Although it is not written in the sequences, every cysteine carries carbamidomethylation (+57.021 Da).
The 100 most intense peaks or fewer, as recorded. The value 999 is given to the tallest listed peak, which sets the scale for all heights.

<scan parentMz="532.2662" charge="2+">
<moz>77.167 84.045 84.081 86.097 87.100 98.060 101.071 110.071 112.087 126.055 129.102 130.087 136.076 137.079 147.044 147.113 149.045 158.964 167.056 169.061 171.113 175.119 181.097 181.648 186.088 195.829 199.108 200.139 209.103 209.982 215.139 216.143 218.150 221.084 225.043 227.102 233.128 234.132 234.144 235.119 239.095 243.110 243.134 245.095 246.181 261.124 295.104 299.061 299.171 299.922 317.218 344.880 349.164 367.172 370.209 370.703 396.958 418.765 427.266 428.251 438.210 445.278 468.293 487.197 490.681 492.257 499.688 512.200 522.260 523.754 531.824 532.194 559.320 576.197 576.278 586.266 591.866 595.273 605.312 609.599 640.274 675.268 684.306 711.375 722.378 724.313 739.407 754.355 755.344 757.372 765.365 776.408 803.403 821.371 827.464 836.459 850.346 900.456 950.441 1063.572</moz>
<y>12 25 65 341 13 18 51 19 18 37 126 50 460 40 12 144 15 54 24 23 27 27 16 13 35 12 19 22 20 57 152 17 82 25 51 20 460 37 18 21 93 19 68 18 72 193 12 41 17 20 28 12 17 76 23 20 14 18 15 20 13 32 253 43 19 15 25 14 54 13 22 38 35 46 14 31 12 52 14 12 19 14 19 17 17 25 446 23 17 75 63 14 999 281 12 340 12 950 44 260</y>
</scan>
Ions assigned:
* 84.045 = imm(Q-NH3)
* 84.081 = imm(K-NH3)
* 101.071 = imm(Q)
* 129.102 = y1-H2O
* 130.087 = y1-NH3
* 136.076 = imm(Y)
* 137.079 = imm(Y) isotope
* 147.113 = y1
* 171.113 = internal VA
* 200.139 = y2-H2O
* 218.150 = y2
* 233.128 = a2
* 234.132 = a2 isotope
* 243.110 = b2-H2O
* 245.095 = internal PM(+15.99)
* 261.124 = b2
* 299.171 = internal QVA
* 317.218 = y3
* 427.266 = y4-H2O
* 428.251 = y4-NH3
* 445.278 = y4
* 487.197 = b4-H2O
* 523.754 = prec-NH3++
* 559.320 = y5
* 586.266 = internal PM(+15.99)NQV
* 739.407 = y7-CH4SO
* 803.403 = y7
* 836.459 = y8-CH4SO
* 900.456 = y8
Possible sequences: {"YPPM(+15.99)NQVAK": "99%"}
Elemental formula: C47H74N12O14S
Calculated mass: 1062.5168 Da
Precursor error: +1.0 ppm
Bonds covered: 7 of 8
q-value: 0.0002
Taxon: Candidatus Nitrosocaldus
Order taken from the database: P3-M4

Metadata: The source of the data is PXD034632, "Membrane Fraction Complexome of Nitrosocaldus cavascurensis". The sample was sourced from Candidatus Nitrosocaldus cavascurensis. Enzyme: trypsin. The peptides were measured on Q Exactive HF. Fragment m/z values are singly charged equivalents where a charge could be assigned, and as recorded otherwise.